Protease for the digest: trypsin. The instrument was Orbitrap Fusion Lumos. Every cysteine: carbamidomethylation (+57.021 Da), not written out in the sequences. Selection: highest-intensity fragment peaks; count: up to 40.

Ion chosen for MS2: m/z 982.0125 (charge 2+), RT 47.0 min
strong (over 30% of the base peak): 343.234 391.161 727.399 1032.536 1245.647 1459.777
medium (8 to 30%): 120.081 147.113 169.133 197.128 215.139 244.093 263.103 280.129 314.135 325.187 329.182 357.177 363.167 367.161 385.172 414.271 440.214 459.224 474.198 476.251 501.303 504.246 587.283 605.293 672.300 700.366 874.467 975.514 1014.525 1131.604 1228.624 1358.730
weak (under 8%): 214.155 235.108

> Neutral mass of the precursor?
The m/z less the proton mass (1.00728), all multiplied by 2, is 1962.010 Da.

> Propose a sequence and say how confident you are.
FDQITINVGTFPESAPVK
Confidence: 99%

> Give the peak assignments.
727.399: y7 | 1032.536: y10 | 391.161: b3 | 343.234: y3 | 1245.647: y12 | 1459.777: y14 | 1131.604: y11 | 874.467: y8 | 587.283: b5-18 | 501.303: y5 | 263.103: b2 | 1358.730: y13 | 244.093: internal DQ | 120.081: imm(F) | 414.271: y4 | 197.128: internal PV | 504.246: b4 | 975.514: y9 | 605.293: b5 | 476.251: a4 | 385.172: internal PESA | 215.139: internal IT | 147.113: y1 | 363.167: a3 | 1228.624: y12-17 | 329.182: internal TIN | 169.133: internal PV-28 | 700.366: b6-18 | 357.177: internal DQI | 1014.525: y10-18 | 314.135: internal PES | 235.108: a2